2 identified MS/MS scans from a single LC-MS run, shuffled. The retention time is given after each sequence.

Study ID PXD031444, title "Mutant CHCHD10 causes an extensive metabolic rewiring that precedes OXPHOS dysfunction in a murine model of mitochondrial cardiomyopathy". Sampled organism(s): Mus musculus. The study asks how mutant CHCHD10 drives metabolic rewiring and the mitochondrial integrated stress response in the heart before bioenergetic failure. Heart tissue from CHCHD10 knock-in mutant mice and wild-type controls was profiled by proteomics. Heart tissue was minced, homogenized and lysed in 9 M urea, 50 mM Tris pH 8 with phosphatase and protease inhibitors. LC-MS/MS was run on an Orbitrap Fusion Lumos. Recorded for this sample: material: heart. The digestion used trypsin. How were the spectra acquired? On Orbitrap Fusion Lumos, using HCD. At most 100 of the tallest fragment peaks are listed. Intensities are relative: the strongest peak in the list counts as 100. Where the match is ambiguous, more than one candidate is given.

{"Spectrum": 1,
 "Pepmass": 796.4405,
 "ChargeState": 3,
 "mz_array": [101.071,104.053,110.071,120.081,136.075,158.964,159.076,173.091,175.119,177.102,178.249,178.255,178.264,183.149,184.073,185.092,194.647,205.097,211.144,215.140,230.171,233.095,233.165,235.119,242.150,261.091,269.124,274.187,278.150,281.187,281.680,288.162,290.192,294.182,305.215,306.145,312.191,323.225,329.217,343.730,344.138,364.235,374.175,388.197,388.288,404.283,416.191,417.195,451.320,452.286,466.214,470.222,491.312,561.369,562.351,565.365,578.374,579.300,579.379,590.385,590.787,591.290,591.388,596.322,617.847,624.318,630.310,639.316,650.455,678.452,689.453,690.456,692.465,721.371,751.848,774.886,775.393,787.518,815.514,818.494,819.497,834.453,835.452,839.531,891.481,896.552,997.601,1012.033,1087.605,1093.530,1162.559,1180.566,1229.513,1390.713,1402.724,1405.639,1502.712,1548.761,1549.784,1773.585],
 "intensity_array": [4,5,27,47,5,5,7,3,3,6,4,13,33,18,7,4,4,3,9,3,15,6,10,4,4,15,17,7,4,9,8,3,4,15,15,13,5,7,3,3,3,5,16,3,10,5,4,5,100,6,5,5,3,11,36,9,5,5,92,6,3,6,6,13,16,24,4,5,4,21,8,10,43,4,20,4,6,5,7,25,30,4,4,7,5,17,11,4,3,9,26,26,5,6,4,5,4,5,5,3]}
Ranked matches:
1. MELLHPLGSDSPITGFLQK[+304.2071] | 0.99
Fragment matches: y1 = 451.320, y2 = 579.379, immonium F = 120.081, y3 = 692.465, y2-NH3 = 562.351, immonium H = 110.071, b11 = 1180.566, b11-H2O = 1162.559, b5 = 624.318, int(PL-CO) = 183.149, y5 = 896.552, b3 = 374.175, b2 = 261.091, int(PIT-H2O) = 294.182, tag ion = 305.215, int(TGF) = 306.145, a5 = 596.322, y2-H2O = 561.369, y6 = 997.601, int(PL) = 211.144, b10 = 1093.530, y2-NH3++ = 281.680, int(TG) = 159.076, y4 = 839.531, b13 = 1390.713, int(GF-CO) = 177.102, a2 = 233.095, b15++ 13C = 775.393, b15 = 1548.761, b12++ = 639.316, int(PIT) = 312.191, b8 = 891.481, immonium M = 104.053, int(LLH) = 364.235, int(PLGSD) = 470.222, b15++ = 774.886, int(HP) = 235.119, immonium Q = 101.071, int(LQ) = 242.150, b12-H2O++ = 630.310, b6 = 721.371, int(SP) = 185.092, b7 = 834.453, y2++ = 290.192, int(GF) = 205.097, b11++ = 590.787, int(IT) = 215.140
tR = 90.9 min

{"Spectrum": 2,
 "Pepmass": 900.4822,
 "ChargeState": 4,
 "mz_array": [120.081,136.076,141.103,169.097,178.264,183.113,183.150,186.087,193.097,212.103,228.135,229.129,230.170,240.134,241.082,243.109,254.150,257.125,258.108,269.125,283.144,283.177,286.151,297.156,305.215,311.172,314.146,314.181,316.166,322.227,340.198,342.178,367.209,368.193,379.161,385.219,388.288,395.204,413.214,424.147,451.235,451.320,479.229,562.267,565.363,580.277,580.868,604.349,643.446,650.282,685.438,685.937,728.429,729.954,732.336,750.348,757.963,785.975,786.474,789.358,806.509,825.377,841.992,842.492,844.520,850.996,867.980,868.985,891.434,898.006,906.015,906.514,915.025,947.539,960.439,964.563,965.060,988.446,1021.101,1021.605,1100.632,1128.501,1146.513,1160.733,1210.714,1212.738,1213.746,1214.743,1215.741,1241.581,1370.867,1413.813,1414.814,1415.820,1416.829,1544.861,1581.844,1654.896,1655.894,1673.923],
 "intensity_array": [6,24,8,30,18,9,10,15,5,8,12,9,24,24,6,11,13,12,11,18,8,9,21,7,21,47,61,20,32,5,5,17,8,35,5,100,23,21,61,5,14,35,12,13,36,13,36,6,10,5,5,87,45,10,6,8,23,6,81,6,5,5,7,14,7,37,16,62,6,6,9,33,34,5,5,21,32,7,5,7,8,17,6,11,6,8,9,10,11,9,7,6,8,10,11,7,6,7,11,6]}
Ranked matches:
1. AGGAGVPAFYTSTGYGTLVQEGGSPIK[+304.2071]YNK[+304.2071] | 0.99
Fragment matches: a6 = 385.219, y6++ = 685.937, y9++ = 786.474, b6 = 413.214, b5 = 314.146, y3 = 728.429, y10++ = 850.996, y2 = 565.363, y4++ = 580.868, y1 = 451.320, y11++ = 915.025, y11-NH3++ = 906.514, int(PAF) = 316.166, y12++ 13C = 965.060, int(PA) = 169.097, immonium Y = 136.076, y8++ = 757.963, a5 = 286.151, y12++ = 964.563, b6-H2O = 395.204, tag ion = 305.215, b3 = 186.087, y10-H2O++ 13C = 842.492, int(PAFYT) = 580.277, int(GVP) = 254.150, int(PAFY) = 479.229, int(VQ) = 228.135, b4 = 257.125, int(QE) = 258.108, int(GGAG) = 243.109, y4 = 1160.733, int(PIK[+304.2071]) = 643.446, a4 = 229.129, y11-H2O++ = 906.015, int(PA-CO) = 141.103, y13++ 13C = 1021.605, y10-H2O++ = 841.992, y6 = 1370.867, b10 = 891.434, immonium F = 120.081, y13++ = 1021.101, int(TGYG) = 379.161, int(PIK[+304.2071]Y) = 806.509
tR = 73.8 min